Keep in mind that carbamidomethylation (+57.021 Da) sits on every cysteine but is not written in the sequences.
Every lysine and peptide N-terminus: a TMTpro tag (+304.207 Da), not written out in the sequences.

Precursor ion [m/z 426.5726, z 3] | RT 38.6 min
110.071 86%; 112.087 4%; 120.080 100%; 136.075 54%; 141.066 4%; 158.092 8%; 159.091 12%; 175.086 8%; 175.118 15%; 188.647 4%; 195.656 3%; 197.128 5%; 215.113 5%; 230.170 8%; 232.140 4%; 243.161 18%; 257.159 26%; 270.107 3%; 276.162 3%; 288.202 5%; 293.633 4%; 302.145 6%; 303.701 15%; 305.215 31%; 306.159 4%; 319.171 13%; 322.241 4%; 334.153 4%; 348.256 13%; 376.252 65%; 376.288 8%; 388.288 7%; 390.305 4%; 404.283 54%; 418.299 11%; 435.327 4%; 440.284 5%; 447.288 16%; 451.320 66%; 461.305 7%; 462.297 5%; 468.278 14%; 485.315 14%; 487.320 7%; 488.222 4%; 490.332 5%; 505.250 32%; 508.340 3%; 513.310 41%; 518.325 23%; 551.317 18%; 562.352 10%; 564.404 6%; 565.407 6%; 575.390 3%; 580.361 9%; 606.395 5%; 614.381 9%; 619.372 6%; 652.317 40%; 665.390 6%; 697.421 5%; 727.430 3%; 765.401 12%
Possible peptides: {"AHLFWSGR": "99%"}
Mods: only the fixed ones
Share of listed intensity explained: 54%
Bonds covered: 7 of 7
Species: Homo sapiens
Specificity: one end was not made by the enzyme
Order not shown by the fragments: none
Annotated peaks:
imm(H) 110.071
imm(R-NH3) 112.087
imm(F) 120.080
y1-NH3+ 158.092
imm(W) 159.091
y1+ 175.118
y2-NH3+ 215.113
y2+ 232.140
b2++ 257.159
y3-NH3+ 302.145
intact tag 305.215
internal FW-CO 306.159
y3+ 319.171
internal FW 334.153
a1+ 348.256
b1+ 376.252
a2+ 485.315
y4-NH3+ 488.222
y4+ 505.250
b2+ 513.310
y5+ 652.317
y6+ 765.401

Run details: The sample was prepared from Homo sapiens. Enzymatic digestion was performed using trypsin. Fragmentation was carried out by HCD.